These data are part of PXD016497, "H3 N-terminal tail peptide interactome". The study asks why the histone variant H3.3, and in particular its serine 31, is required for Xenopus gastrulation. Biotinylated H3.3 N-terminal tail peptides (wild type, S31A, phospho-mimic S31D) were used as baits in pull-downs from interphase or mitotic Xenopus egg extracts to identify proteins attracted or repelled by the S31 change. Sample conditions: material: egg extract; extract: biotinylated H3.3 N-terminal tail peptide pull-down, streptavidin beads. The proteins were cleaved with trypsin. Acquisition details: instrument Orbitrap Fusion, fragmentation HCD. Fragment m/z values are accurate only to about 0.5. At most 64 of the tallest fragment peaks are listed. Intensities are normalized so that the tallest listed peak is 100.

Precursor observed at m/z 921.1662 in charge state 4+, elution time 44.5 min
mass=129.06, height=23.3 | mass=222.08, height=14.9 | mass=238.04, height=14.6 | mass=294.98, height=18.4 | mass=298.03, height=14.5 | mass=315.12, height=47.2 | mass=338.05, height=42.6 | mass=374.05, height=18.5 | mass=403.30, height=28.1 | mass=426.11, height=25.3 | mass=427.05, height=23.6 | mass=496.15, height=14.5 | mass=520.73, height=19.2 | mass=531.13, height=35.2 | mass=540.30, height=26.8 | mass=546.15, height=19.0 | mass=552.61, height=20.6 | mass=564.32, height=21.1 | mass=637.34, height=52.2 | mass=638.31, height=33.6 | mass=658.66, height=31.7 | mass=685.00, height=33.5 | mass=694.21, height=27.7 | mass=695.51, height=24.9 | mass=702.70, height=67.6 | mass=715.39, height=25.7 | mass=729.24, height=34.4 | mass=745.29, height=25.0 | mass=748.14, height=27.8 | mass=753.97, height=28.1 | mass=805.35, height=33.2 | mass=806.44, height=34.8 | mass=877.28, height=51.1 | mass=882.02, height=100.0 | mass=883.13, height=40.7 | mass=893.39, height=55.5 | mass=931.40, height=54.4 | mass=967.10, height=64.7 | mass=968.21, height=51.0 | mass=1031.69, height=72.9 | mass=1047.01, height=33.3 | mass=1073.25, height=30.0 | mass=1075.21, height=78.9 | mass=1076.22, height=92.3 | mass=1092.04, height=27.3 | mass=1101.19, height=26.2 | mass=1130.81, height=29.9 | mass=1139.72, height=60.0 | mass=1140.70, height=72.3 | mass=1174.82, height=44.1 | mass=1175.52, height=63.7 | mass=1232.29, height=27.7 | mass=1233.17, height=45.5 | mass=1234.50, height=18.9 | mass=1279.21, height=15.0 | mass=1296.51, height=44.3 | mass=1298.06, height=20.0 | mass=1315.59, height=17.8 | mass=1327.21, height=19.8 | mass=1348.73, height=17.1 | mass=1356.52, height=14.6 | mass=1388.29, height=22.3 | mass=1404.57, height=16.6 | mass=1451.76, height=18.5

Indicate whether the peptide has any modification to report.
No, there is none to report.

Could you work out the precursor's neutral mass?
Taking the proton mass 1.00728 off the m/z and then multiplying by 4 gives 3680.636 Da.

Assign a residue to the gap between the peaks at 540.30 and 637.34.
Peak-to-peak difference 97.04; matches proline (P), residue mass 97.05.

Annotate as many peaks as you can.
129.06 y1-H2O | 222.08 y4^2+ | 298.03 b3-NH3 or y3-NH3 | 315.12 y3 or b3 | 403.30 y8^2+ | 426.11 b4-H2O or y4-NH3 | 531.13 b5 | 540.30 y5 | 637.34 y6 | 715.39 y13^2+ | 729.24 b8-NH3 | 805.35 y8 | 882.02 y16^2+ | 931.40 y17^2+ | 967.10 y18^2+ | 1031.69 y19^2+ | 1073.25 b11-NH3 | 1075.21 y20^2+ | 1139.72 y21^2+ | 1175.52 y22^2+ | 1232.29 y23^2+ | 1296.51 y24^2+ | 1315.59 b25-H2O^2+ or b13-H2O | 1404.57 b14 or y26^2+

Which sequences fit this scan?
1. QGEESGSAQDTENAESEAVGEFHEEKTPAPPQPAK - 99%

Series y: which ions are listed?
y4, y5, y6, y8, y13, y16, y17, y18, y19, y20, y21, y22, y23 and y24.

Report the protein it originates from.
LOC446286 protein (mtdh.S, Q4QR19), residues 439 to 473; number of other genes with the same peptide: 2.

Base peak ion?
m/z 882.02 represents y16^2+, namely the last 16 residues (GEFHEEKTPAPPQPAK), charge 2+.

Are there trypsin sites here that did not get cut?
Cleavage was missed after K26, for a total of 1.